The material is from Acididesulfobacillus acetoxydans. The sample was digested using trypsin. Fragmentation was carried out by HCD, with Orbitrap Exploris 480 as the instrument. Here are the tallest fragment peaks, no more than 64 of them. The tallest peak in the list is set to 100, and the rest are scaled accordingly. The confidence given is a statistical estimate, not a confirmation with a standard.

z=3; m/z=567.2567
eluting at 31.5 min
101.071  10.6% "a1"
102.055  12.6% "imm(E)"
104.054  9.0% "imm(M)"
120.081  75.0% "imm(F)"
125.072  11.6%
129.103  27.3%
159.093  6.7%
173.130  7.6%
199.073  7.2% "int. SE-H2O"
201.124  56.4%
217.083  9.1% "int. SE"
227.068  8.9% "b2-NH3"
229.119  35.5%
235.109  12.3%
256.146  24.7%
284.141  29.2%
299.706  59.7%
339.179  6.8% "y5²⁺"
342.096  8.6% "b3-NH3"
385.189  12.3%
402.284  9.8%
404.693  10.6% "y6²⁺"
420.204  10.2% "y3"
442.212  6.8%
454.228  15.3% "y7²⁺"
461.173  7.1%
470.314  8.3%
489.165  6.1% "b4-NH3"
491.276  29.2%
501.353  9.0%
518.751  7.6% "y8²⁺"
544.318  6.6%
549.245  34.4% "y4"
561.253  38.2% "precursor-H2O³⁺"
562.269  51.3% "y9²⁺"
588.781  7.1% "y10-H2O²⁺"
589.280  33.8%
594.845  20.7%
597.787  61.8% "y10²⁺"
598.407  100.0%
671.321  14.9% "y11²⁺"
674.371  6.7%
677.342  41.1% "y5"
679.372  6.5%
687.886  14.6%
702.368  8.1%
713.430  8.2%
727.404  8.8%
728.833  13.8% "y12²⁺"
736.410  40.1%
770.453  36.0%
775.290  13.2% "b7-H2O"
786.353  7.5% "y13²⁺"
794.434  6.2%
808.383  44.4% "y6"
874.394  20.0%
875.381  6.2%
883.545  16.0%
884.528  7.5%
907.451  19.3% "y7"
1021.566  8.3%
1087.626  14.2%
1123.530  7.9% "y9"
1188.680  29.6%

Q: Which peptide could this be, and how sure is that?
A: {"QDDFASEVMKEMNR": "99%"}
Probably co-isolated: VEPWTGFLGDPVVRK (3+, m/z 567.31): 229.119: b2 | 402.284: y3 | 501.353: y4 | 598.407: y5 | 713.430: y6 | 770.453: y7 | 883.545: y8 | 1087.626: y10 | 1188.680: y11